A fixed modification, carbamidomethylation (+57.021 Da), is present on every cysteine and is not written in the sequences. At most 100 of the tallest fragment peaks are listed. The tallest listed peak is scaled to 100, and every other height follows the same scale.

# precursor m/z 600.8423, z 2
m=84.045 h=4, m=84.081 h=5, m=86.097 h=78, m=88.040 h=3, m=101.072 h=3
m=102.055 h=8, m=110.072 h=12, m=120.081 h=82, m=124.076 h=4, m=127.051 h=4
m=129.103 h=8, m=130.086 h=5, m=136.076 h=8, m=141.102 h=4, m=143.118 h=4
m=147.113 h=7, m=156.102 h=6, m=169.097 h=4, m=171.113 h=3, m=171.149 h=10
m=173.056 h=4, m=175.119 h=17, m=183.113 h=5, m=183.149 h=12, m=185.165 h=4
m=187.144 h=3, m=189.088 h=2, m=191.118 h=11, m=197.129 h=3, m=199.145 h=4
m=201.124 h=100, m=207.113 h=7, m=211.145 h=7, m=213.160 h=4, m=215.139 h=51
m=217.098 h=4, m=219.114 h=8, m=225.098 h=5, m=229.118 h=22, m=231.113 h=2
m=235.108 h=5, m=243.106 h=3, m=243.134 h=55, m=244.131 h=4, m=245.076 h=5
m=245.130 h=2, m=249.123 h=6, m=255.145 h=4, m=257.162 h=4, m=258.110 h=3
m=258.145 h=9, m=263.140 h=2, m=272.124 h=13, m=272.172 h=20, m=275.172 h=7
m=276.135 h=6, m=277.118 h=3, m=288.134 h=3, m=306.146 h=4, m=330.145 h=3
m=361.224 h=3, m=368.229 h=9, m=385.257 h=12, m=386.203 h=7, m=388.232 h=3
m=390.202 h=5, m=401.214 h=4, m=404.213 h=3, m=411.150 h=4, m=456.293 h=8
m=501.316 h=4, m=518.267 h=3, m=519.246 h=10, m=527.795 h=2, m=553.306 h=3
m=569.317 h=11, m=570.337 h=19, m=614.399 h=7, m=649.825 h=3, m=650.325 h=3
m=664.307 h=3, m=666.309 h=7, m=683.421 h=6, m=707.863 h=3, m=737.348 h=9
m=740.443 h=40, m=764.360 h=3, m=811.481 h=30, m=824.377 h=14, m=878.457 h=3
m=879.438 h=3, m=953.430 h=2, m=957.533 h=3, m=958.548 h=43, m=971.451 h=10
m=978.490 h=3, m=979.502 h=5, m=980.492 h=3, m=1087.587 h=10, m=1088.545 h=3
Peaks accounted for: 175.119 = y1 | 385.257 = y3 | 456.293 = y4 | 570.337 = y5 | 683.421 = y6 | 740.443 = y7 | 811.481 = y8 | 958.548 = y9 | 1087.587 = y10 | 243.134 = b2 | 390.202 = b3 | 518.267 = b5 | 368.229 = y3-NH3 | 553.306 = y5-NH3 | 215.139 = a2 | 141.102 = AP-CO internal | 143.118 = GL-CO internal | 169.097 = AP internal | 171.113 = GL internal | 183.149 = PI-CO internal | 191.118 = FA-CO internal | 211.145 = PI internal | 219.114 = FA internal | 249.123 = EF-CO internal | 276.135 = FAG internal | 277.118 = EF internal | 84.045 = immonium E-H2O | 86.097 = immonium L/I | 102.055 = immonium E | 120.081 = immonium F
Matches:
1. IEFAGLNAPIR (0.95)
Calculated mass: 1199.6663 Da | Precursor mass error: +3.2 ppm | Bond coverage: 9 of 10 | Protein match: Small ribosomal subunit protein uS5m (mrps-5, Q93425) | Residues: 65-75
Likely interfering peptide: GDVLPLSHTITFDEPR/3 at m/z 599.65, with 173.056 = b2 | 272.124 = b3 | 272.172 = y2 | 401.214 = y3 | 764.360 = y6 | 978.490 = y8

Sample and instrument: The study's record names Caenorhabditis elegans and Homo sapiens. Digestion of the proteins employed trypsin. The instrument in this experiment was Q Exactive HF; ions were fragmented by HCD.